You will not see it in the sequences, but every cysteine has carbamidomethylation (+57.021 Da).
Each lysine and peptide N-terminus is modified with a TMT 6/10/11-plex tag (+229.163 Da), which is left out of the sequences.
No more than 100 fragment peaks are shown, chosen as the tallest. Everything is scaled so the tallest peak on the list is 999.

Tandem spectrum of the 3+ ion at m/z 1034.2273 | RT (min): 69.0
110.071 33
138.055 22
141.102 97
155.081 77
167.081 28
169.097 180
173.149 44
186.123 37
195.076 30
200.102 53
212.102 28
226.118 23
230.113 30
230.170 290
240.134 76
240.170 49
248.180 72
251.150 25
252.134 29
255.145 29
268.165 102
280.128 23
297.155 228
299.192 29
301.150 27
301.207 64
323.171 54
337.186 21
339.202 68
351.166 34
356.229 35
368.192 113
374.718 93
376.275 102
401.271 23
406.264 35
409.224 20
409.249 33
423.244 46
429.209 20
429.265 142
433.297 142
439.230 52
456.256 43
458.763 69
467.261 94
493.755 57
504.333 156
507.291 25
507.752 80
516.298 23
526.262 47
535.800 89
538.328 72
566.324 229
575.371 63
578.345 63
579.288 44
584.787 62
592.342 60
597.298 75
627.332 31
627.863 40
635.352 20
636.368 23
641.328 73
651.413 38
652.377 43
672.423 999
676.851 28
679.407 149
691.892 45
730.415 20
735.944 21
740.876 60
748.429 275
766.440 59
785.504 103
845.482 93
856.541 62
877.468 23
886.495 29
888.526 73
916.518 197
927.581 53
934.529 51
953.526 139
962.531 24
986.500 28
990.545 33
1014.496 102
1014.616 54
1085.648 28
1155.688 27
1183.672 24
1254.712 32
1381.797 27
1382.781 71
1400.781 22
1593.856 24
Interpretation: AQHLS[+79.9663]PAPGLAQPAAPAQASAAIPAAGK, probability 0.99
Mods: phosphorylation on S5
Theoretical neutral mass: 3099.6636 Da
Share of listed intensity explained: 78%
Backbone bonds with an ion: 20 of 27
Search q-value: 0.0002
Organism: Homo sapiens
Precursor neutral mass: 3099.660 Da
Annotated peaks: 376.275 -> y1+ | 433.297 -> y2+ | 504.333 -> y3+ | 575.371 -> y4+ | 672.423 -> y5+ | 785.504 -> y6+ | 856.541 -> y7+ | 927.581 -> y8+ | 1014.616 -> y9+ | 1085.648 -> y10+ | 1381.797 -> y13+ | 301.207 -> b1+ | 429.265 -> b2+ | 566.324 -> b3+ | 679.407 -> b4+ | 1014.496 -> b7+ | 507.752 -> b7++ | 584.787 -> b9++ | 641.328 -> b10++ | 676.851 -> b11++ | 740.876 -> b12++ | 748.429 -> b5-H3PO4+ | 374.718 -> b5-H3PO4++ | 845.482 -> b6-H3PO4+ | 423.244 -> b6-H3PO4++ | 916.518 -> b7-H3PO4+ | 458.763 -> b7-H3PO4++ | 507.291 -> b8-H3PO4++ | 535.800 -> b9-H3PO4++ | 1183.672 -> b10-H3PO4+ | 592.342 -> b10-H3PO4++ | 1254.712 -> b11-H3PO4+ | 627.863 -> b11-H3PO4++ | 1382.781 -> b12-H3PO4+ | 691.892 -> b12-H3PO4++ | 401.271 -> a2+ | 538.328 -> a3+ | 651.413 -> a4+ | 986.500 -> a7+ | 141.102 -> int PA-CO | 155.081 -> int PG | 169.097 -> int PA | 200.102 -> int AQ | 212.102 -> int ASA-H2O | 226.118 -> int QP | 230.113 -> int ASA | 240.134 -> int PAA | 251.150 -> int HL | 268.165 -> int PGL | 297.155 -> int AQP | 301.150 -> int ASAA | 323.171 -> int PAPG | 337.186 -> int PAAP | 339.202 -> int APGL | 368.192 -> int AQPA | 467.261 -> int PGLAQ | 526.262 -> int PAQASA | 110.071 -> imm(H) | 230.170 -> whole tag

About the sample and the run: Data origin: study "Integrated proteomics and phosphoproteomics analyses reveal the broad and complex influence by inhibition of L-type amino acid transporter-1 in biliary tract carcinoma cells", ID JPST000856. The sample under study is from Homo sapiens. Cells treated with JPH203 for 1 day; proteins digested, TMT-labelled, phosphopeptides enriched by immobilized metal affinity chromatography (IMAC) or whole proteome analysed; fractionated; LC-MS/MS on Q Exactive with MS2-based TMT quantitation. The sample: strain: HuCCT1; material: biliary tract cancer cells; extract: IMAC phosphopeptide enrichment. The proteins underwent trypsin digestion. Measured on Q Exactive.